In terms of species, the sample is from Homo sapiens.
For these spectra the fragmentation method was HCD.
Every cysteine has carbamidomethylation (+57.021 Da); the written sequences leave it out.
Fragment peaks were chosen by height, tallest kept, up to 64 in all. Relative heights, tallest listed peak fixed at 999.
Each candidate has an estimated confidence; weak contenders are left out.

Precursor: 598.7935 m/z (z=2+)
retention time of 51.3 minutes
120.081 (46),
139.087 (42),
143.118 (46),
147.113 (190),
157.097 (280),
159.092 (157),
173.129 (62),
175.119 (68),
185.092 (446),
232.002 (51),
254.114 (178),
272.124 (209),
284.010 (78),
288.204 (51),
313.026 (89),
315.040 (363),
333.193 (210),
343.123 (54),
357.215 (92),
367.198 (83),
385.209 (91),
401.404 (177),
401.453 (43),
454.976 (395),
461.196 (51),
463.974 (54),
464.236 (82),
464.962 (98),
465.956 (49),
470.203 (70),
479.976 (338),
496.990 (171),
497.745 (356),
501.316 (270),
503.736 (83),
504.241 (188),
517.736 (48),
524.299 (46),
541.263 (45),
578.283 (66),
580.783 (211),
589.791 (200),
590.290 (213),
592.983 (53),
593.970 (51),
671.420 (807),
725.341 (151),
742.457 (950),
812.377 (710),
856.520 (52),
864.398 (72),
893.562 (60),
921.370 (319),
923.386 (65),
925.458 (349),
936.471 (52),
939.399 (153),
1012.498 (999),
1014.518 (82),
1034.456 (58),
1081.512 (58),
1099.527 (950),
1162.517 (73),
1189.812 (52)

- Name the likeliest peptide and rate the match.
  PSSLSFNMWK
Chance of being right: 0.99

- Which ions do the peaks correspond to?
  120.081: imm. F
147.113: y1
157.097: a2
159.092: imm. W
185.092: b2
254.114: b3-18
272.124: b3
333.193: y2
357.215: a4
367.198: b4-18
385.209: b4
464.236: y3
497.745: y8-18^2+
541.263: y9-18^2+
578.283: y4
589.791: prec-18^2+
590.290: prec-18^2+ isotope
725.341: y5
812.377: y6
864.398: b8
925.458: y7
1012.498: y8
1081.512: y9-18
1099.527: y9